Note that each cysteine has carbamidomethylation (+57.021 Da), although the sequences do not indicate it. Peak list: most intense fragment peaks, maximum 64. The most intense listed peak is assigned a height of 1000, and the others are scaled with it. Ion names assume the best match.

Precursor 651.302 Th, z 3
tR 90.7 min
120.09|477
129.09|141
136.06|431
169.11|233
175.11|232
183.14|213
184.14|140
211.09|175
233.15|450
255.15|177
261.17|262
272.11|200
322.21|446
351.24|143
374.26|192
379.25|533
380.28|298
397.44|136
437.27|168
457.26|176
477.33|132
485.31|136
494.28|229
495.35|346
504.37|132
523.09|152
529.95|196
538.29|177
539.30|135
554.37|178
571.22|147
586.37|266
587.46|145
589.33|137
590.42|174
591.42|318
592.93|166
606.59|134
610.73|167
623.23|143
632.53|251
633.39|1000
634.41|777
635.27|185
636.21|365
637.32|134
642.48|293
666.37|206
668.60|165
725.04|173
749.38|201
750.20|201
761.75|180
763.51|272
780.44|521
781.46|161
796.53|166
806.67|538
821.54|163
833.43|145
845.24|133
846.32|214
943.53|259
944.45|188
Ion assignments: 175.11 [y1] | 322.21 [y2] | 437.27 [y3] | 666.37 [y5] | 780.44 [y6] | 943.53 [y7] | 261.17 [b2] | 233.15 [a2] | 749.38 [b6 or b12-H2O 2+] | 120.09 [imm F] | 136.06 [imm Y] | 781.46 [y6 13C] | 944.45 [y7 13C]
Leading candidate: FLPLYDM[+15.9949]LYNNDDFR, 99%
Chemical formula: C90H126N20O27S | Bond coverage: 7 of 14

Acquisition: Species: Toxoplasma gondii. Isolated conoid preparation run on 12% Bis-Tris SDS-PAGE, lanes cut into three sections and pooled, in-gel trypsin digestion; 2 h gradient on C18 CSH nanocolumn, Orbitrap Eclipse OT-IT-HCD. The proteins were cleaved with trypsin. The spectra were recorded on Orbitrap Eclipse. Expect fragment mass errors of up to 0.5 m/z.